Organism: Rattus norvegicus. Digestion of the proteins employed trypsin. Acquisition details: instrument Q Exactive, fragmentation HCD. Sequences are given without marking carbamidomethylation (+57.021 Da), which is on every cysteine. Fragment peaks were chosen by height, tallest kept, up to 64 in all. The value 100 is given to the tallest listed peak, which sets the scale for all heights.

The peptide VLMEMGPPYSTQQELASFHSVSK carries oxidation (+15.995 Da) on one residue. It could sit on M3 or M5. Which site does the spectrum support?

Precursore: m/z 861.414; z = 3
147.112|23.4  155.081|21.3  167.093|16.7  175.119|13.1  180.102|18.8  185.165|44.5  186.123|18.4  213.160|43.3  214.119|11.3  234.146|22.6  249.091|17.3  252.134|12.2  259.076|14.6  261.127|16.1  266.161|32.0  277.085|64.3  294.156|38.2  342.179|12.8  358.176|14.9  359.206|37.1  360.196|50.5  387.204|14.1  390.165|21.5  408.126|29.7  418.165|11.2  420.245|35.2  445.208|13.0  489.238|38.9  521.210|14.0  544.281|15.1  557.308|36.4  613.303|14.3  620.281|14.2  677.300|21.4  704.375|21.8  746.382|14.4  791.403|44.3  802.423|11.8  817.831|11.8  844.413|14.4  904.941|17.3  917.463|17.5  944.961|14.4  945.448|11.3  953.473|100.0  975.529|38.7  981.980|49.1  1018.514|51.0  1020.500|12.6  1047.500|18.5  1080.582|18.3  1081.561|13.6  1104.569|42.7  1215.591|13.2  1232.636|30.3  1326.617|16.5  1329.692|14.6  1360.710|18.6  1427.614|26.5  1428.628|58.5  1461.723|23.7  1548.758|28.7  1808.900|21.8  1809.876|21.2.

b3 at 360.196, b4 at 489.238 and y19^2 at 1047.500 will fit M3 but will not fit M5. M3 is the modified position, so the peptide reads VLM[+15.9949]EMGPPYSTQQELASFHSVSK.

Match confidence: 0.99
Assigned peaks: 147.112 (y1) | 155.081 (internal-GP) | 185.165 (a2) | 213.160 (b2) | 234.146 (y2) | 249.091 (internal-M[+15.9949]E-28) | 252.134 (internal-GPP) | 259.076 (internal-M[+15.9949]E-18) | 261.127 (internal-LM[+15.9949]) | 277.085 (internal-M[+15.9949]E) | 342.179 (b3-18) | 358.176 (internal-PPY) | 360.196 (b3) | 387.204 (y7-18^2) | 408.126 (internal-M[+15.9949]EM) | 420.245 (y4) | 445.208 (internal-PPYS) | 489.238 (b4) | 521.210 (internal-LM[+15.9949]EM) | 544.281 (y10-17^2) | 557.308 (y5) | 613.303 (b6-64) | 620.281 (b5) | 677.300 (b6) | 704.375 (y6) | 791.403 (y7) | 904.941 (y16^2) | 944.961 (y17-17^2) | 953.473 (y17^2) | 975.529 (y9) | 981.980 (y18^2) | 1047.500 (y19^2) | 1104.569 (y10) | 1215.591 (y11-17) | 1232.636 (y11) | 1360.710 (y12) | 1461.723 (y13) | 1548.758 (y14) | 1808.900 (y16)